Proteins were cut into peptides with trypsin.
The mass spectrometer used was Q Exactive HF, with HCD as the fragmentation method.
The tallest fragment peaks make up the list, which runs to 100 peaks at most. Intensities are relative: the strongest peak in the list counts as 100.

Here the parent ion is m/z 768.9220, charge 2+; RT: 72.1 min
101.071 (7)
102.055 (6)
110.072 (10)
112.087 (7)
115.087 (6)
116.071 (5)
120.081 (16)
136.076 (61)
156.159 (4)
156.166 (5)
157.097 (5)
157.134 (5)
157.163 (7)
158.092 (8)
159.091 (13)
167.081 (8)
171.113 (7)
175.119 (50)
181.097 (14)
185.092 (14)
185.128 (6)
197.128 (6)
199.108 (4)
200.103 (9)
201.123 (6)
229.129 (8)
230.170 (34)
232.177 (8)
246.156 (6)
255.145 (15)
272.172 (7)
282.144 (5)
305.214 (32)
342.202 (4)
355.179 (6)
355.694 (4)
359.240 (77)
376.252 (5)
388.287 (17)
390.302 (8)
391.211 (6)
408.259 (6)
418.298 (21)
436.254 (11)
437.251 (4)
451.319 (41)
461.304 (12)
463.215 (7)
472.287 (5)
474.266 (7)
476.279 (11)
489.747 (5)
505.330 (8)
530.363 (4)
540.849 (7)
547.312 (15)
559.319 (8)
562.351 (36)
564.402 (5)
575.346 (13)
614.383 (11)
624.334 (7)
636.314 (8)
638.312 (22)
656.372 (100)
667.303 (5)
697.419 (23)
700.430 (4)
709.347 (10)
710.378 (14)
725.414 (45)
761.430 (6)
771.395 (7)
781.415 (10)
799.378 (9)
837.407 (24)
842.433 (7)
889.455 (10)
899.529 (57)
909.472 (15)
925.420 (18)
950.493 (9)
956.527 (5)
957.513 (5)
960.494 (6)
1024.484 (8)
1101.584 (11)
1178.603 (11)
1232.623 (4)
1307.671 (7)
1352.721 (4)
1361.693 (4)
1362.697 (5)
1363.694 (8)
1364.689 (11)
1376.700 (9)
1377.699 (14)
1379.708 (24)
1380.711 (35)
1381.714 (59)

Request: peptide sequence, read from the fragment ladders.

The precursor at m/z 768.9220 with charge 2+ has a neutral mass of 1535.829 Da.

The y ladder begins at 19.018 (water plus a proton) and is read from the C-terminus:
y1 175.119: +156.101 = R
y2 246.156: +71.037 = A
y3 359.240: +113.084 = L/I
y4 474.266: +115.026 = D
y6 700.430: +226.164 = maybe L/I + L/I
y8 899.529: +199.099 = possibly A + Q (order not shown)
y10 1101.584: +202.055 = possibly D + S (order not shown)
What remains between the final y ion and the whole peptide (MH+)? 435.25 = M with the terminal +304.21

Reading from the N-terminal end, the b series starts at a proton (1.007):
b1 436.254: +435.247 = M with the terminal +304.21
b3 638.312: +202.058 = possibly A + M, or D + S (order not shown)
b4 709.347: +71.035 = A
b5 837.407: +128.060 = Q
b6 950.493: +113.086 = L/I
b8 1178.603: +228.110 = possibly D + L/I, or E + V, or M + P (order not shown)
How far from the last b ion to MH+ minus water? 340.22 = an unread stretch

From b 950.493, y 474.266 and the neutral mass: 113.08 = L/I

Partial sequence: (+304.21)-M[202.058]AQLLDLAR. Read L as L or I.

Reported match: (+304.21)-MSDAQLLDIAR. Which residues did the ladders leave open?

SD accounts for the 202.058 gap (calc. 202.059).
The peptide's calculated mass is 1535.830 Da.

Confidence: very high
Interpreted peaks: {"175.119": "y1", "246.156": "y2", "359.240": "y3", "474.266": "y4", "700.430": "y6", "899.529": "y8", "1101.584": "y10", "436.254": "b1", "638.312": "b3", "709.347": "b4", "837.407": "b5", "950.493": "b6", "1178.603": "b8", "158.092": "y1-NH3", "229.129": "y2-NH3", "408.259": "a1", "342.202": "int(LLD)", "101.071": "imm(Q)", "112.087": "imm(R-NH3)", "305.214": "intact tag"}
Probable co-eluting peptide: (+304.21)-GNAYAQIAIGTDDVYK(+304.21), 3+, precursor 769.75. Ions: y1 451.319, b2 476.279, b3 547.312, y2 614.383, b4 710.378, b5 781.415, b6 909.472